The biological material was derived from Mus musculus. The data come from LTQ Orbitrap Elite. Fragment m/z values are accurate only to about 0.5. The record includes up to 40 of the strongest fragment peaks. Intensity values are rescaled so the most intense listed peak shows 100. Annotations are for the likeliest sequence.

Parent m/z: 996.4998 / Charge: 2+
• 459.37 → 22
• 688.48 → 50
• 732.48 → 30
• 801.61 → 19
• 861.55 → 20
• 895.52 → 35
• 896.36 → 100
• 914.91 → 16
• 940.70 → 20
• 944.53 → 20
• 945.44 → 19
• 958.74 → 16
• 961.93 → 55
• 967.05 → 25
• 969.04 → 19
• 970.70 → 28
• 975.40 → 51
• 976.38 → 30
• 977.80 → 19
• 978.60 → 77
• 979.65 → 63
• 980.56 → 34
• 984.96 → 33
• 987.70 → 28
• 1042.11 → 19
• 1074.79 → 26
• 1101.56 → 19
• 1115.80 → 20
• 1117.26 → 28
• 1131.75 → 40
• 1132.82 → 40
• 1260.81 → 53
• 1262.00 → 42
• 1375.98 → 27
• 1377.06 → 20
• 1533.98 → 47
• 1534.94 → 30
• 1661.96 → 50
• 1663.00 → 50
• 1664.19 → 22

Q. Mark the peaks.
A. 688.48 [y6] | 801.61 [y7] | 1074.79 [y9] | 1131.75 [y10] | 1260.81 [y11] | 1375.98 [y12] | 1533.98 [y14] | 1661.96 [y16] | 895.52 [y17 2+] | 459.37 [b5] | 732.48 [b8] | 861.55 [b9] | 987.70 [precursor-H2O 2+] | 1262.00 [y11 isotope] | 1377.06 [y12 isotope] | 1534.94 [y14 isotope] | 1663.00 [y16 isotope]

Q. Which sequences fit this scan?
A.
* AMKGAGTDEGC(cam)LIEILASR | 99%